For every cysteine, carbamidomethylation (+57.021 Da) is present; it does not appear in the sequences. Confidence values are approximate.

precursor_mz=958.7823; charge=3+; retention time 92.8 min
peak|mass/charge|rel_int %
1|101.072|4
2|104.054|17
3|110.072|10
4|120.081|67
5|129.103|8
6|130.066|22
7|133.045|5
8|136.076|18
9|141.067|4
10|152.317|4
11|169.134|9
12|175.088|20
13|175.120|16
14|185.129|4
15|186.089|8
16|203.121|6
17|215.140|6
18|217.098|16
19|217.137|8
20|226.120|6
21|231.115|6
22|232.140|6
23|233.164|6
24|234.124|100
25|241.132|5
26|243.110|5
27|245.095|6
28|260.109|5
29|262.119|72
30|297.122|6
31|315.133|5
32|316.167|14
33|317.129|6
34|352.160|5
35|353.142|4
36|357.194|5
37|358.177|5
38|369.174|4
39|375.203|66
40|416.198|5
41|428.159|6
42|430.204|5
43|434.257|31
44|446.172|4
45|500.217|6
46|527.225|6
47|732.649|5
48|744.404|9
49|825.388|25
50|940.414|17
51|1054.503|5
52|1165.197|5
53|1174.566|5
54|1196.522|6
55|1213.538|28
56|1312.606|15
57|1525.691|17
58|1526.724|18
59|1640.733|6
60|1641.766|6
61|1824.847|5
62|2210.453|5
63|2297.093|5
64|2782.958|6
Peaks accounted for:
175.120 y1 +R
434.257 y3 +KM
825.388 y6 +EFD
940.414 y7 +D
1213.538 y9 +CI
1312.606 y10 +V
1525.691 y13 +GGV
1640.733 y14 +D
1824.847 y16 +LA
262.119 b2 +NF
375.203 b3 +I
1196.522 y9-NH3
1054.503 y19-H2O++
245.095 b2-NH3
357.194 b3-H2O
358.177 b3-NH3
234.124 a2
185.129 internal-LA
186.089 internal-GGA
203.121 internal-MV-CO
231.115 internal-MV
260.109 internal-VC
315.133 internal-EGGA
317.129 internal-GGAM
416.198 internal-GVVC
104.054 imm M
120.081 imm F
133.045 imm C(cam)
Candidate: NFIMEGGAMVLADGGVVCIDEFDKMR, probability 0.90
Elemental formula: C123H196N32O39S4
Calculated mass: 2873.3220 Da
Explained intensity: 67%
Source protein: DNA replication licensing factor MCM5 (MCM5, P33992)
Protein positions: 426-451
Measured neutral mass: 2873.325 Da
Order taken from the database: N1-F2, M4-V10, L11-A12, G14-V16, C18-I19, E21-D23, K24-M25

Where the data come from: The biological material was derived from Homo sapiens. Conditions of this sample: strain: HCT116; material: cultured cells; extract: cytoplasmic fraction; treatment: untreated; method: shotgun LC-MS/MS, Q Exactive. Proteolytic enzyme: trypsin. Fragmentation by HCD.